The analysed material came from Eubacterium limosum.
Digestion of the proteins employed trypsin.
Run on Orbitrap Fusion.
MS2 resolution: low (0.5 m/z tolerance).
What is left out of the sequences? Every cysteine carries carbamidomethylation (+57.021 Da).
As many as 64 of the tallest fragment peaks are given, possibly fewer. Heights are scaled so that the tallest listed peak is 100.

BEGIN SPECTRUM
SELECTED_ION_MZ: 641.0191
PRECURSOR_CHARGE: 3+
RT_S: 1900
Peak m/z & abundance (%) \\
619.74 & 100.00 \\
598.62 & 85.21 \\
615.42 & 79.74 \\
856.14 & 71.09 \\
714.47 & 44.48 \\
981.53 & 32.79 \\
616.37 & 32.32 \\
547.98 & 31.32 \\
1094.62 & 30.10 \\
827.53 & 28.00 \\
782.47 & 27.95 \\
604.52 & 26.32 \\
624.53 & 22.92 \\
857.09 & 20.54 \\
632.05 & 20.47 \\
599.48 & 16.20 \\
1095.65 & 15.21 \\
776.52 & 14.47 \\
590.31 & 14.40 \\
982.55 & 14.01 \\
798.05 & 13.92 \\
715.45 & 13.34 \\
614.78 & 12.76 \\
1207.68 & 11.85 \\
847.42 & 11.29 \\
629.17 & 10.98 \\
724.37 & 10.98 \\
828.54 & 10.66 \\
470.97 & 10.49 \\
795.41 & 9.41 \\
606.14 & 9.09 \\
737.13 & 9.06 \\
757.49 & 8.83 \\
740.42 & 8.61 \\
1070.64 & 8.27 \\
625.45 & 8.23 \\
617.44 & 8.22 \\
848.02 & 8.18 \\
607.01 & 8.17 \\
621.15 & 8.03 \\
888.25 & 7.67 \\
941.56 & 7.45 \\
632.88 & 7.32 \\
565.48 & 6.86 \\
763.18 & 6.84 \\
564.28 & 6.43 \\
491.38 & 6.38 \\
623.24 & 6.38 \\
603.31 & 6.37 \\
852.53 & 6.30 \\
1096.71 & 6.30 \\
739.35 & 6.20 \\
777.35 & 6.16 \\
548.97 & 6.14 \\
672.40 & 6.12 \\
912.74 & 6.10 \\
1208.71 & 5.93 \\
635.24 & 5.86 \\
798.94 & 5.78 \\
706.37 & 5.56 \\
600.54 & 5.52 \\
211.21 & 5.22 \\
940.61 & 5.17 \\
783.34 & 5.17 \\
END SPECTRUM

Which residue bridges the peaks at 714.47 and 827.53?
The interval measures 113.06 and matches leucine or isoleucine (L/I), residue mass 113.08.

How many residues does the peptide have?
18 residues.

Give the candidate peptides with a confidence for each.
PIGEDIVAGELIVPAYHK (prob. 0.99)

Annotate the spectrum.
615.42 is y5, 714.47 is y6, 827.53 is y7, 940.61 is y8, 763.18 is y14++, 856.14 is y16++, 912.74 is y17++, 211.21 is b2, 724.37 is b7, 795.41 is b8, 852.53 is b9, 981.53 is b10, 491.38 is b10++, 1094.62 is b11, 547.98 is b11++, 1207.68 is b12, 604.52 is b12++, 888.25 is b17++, 706.37 is b7-H2O, 470.97 is y8++ or y13+++, 635.24 is precursor-H2O+++, 616.37 is y5 13C, 715.45 is y6 13C, 828.54 is y7 13C, 982.55 is b10 13C, 1095.65 is b11 13C, 1208.71 is b12 13C